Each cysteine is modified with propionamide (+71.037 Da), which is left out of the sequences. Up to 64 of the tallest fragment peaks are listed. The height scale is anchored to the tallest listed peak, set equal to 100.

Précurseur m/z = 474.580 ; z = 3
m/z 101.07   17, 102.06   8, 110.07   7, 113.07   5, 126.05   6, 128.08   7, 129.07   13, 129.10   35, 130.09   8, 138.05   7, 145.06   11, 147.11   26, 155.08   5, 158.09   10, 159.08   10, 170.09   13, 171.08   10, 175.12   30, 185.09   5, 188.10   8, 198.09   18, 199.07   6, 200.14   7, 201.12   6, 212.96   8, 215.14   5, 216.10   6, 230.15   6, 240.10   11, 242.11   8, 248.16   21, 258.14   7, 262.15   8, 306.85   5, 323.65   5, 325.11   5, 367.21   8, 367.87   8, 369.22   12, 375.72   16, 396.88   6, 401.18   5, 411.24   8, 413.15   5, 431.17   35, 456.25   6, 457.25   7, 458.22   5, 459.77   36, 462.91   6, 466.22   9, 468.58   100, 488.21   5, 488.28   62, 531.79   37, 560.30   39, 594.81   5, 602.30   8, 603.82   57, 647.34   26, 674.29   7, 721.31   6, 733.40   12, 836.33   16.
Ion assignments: 175.12 [y1], 369.22 [y3], 375.72 [y6++], 411.24 [y7++], 459.77 [y8++], 488.28 [y9++], 531.79 [y10++], 560.30 [y11++], 603.82 [y12++], 647.34 [y13++], 216.10 [b2], 158.09 [y1-NH3], 733.40 [y6-NH3], 367.21 [y6-NH3++], 594.81 [y12-H2O++], 198.09 [b2-H2O], 199.07 [b2-NH3], 101.07 [a1], 188.10 [a2], 468.58 [parent-H2O+++], 145.06 [int. SG], 155.08 [int. GP], 242.11 [int. SGP]
Candidate: QSSGSGPAPQRPPR
Confidence: high, 99%
PTMs: none; Formula: C58H96N22O20; Monoisotopic mass: 1420.7171 Da; Cleavages seen: 10 of 13; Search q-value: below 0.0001; From protein: Solute carrier family 16 member 3 (SLC16A3, F1MXZ2); Precursor neutral mass: 1420.718 Da

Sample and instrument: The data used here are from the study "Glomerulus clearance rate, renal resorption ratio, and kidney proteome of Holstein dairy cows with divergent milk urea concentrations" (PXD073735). The sample analysed here came from Bos taurus. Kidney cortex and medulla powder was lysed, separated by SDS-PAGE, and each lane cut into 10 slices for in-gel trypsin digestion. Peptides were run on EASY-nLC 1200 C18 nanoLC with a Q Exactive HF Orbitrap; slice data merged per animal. Experimental condition: strain: German Holstein; material: kidney cortex and medulla; medium: total mixed ration, 15% crude protein. Protein digestion was performed with trypsin. Data were collected on Q Exactive HF.